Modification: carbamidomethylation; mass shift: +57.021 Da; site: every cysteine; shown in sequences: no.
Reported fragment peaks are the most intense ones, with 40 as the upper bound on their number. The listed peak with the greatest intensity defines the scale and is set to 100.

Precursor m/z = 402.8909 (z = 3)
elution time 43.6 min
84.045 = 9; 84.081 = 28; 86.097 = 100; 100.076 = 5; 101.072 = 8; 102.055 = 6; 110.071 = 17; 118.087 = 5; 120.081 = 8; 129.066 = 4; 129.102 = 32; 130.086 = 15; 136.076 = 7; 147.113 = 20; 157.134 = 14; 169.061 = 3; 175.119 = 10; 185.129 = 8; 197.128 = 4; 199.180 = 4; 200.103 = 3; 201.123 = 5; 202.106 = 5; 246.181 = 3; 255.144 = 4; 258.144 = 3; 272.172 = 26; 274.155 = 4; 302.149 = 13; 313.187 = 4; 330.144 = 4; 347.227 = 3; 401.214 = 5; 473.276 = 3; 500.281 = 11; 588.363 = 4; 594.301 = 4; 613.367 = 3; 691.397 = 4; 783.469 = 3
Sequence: GQTHGLIVEPR (0.99)
PTMs: none | Formula: C52H87N17O16 | Theoretical neutral mass: 1205.6517 Da | Mass error: -0.7 ppm | Explained intensity: 50% | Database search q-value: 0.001 | From protein: Inosine triphosphate pyrophosphatase (ITPA, B5FZM9) | Location: 133-143 | Organism: Taeniopygia guttata | Observed mass: 1205.651 Da
Matched peaks: y1 = 175.119; y2 = 272.172; y3 = 401.214; y4 = 500.281; y5 = 613.367; y7 = 783.469; b6 = 594.301; y2-NH3 = 255.144; b2-NH3 = 169.061; imm E-H2O = 84.045; imm L/I = 86.097; imm Q = 101.072; imm E = 102.055; imm H = 110.071

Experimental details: The analysed material came from Taeniopygia guttata. Recorded for this sample: run type: fraction series; extract: RIPA buffer protein extract, SDS-PAGE in-gel tryptic digest. The digest was prepared with trypsin. For these measurements the instrument was Q Exactive and fragmentation was done by HCD.